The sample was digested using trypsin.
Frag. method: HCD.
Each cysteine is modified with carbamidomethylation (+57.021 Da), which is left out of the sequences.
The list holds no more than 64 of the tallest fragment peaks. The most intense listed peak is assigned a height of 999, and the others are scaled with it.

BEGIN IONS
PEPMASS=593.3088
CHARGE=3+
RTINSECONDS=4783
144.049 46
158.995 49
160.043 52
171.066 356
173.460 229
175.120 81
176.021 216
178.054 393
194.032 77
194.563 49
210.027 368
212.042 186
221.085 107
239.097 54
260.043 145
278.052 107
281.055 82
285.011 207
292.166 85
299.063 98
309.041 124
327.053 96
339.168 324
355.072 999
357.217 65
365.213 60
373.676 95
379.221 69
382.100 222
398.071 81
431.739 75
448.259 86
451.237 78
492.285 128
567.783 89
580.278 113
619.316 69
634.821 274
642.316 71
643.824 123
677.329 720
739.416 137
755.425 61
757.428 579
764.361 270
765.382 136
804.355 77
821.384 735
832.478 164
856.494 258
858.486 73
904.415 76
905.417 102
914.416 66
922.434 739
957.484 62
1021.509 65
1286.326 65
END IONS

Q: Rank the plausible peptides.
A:
* YKVTPPAVTGSPEFER	0.99

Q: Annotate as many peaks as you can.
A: 175.12 [y1]; 451.24 [y3]; 580.28 [y4]; 677.33 [y5]; 339.17 [y5++]; 764.36 [y6]; 821.38 [y7]; 922.43 [y8]; 1021.51 [y9]; 643.82 [y12++]; 292.17 [b2]; 492.29 [b4]; 757.43 [b7]; 379.22 [b7++]; 856.49 [b8]; 373.68 [y6-H2O++]; 804.36 [y7-NH3]; 904.42 [y8-H2O]; 905.42 [y8-NH3]; 634.82 [y12-H2O++]; 739.42 [b7-H2O]